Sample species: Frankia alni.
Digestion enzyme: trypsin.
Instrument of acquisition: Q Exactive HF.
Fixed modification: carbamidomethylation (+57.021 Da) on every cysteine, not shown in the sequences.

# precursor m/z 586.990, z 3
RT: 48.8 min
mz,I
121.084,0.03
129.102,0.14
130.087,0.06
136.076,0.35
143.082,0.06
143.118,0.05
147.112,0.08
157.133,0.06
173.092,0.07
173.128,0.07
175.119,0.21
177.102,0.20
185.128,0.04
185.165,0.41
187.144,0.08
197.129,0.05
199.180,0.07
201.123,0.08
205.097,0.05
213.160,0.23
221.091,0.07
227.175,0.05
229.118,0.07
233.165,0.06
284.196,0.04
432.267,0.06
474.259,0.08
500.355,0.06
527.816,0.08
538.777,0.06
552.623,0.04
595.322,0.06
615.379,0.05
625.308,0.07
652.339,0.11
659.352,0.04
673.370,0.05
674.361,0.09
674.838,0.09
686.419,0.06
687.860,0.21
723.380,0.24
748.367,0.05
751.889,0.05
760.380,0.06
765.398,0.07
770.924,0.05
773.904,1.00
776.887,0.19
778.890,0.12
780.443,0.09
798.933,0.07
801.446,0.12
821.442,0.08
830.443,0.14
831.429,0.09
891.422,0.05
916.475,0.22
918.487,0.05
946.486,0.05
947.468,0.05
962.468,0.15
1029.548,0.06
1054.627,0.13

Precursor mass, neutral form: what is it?
That works out to 1757.948 Da: (m/z − 1.00728) × 3.

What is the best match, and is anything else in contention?
  VLTAANLEVGMLDRTR, high, 99%

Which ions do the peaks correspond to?
773.904  y14++
185.165  a2+
723.380  y13++
213.160  b2+
175.119  y1+
687.860  y12++
830.443  y15++
652.339  y11++
201.123  int. EV-CO
474.259  y8++
821.442  y15-H2O++
229.118  int. EV
765.398  y14-NH3++
173.092  int. TA
432.267  y3+
595.322  y10++
143.082  int. AA
538.777  y9++